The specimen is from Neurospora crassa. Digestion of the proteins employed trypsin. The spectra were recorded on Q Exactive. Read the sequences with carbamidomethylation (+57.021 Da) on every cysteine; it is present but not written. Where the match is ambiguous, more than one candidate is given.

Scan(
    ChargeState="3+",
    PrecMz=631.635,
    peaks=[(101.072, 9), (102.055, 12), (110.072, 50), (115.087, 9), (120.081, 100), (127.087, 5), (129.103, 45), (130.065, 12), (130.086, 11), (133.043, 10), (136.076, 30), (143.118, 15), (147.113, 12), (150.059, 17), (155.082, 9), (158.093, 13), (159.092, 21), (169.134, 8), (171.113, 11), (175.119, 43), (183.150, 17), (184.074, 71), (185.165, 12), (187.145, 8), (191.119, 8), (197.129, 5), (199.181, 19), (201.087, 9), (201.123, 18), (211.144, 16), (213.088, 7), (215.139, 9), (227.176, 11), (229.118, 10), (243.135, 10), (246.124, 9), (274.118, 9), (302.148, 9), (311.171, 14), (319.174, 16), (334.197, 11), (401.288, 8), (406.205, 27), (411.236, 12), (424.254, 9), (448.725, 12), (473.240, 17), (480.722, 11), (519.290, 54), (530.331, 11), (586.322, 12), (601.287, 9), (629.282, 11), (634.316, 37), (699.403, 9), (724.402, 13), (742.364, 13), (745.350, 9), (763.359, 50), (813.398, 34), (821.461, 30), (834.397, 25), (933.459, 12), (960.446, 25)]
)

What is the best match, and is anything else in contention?
SWAHFLAM(ox)VAEDLSSGR (almost certain, 99%)

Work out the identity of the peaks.
imm(E) at 102.055, imm(H) at 110.072, imm(F) at 120.081, int VA-CO at 143.118, y1-NH3+ at 158.093, imm(W) at 159.092, int VA at 171.113, y1+ at 175.119, int AE at 201.087, int LS at 201.123, int DL at 229.118, a2+ at 246.124, b2+ at 274.118, y3-NH3+ at 302.148, y3+ at 319.174, y4+ at 406.205, b8++ at 480.722, y5+ at 519.290, a5+ at 601.287, b5+ at 629.282, y6+ at 634.316, b6+ at 742.364, y7-H2O+ at 745.350, y7+ at 763.359, b7+ at 813.398, y8+ at 834.397, y9+ at 933.459, b8+ at 960.446

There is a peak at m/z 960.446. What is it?
That's b8+ at m/z 960.446, in other words the first 8 residues (SWAHFLAM), charge 1+.

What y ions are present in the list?
y1, y3, y4, y5, y6, y7, y8 and y9.

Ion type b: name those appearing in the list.
b2, b5, b6, b7 and b8.

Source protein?
Glucan synthesis regulatory protein (cot-2, P38678), residues 319 to 335.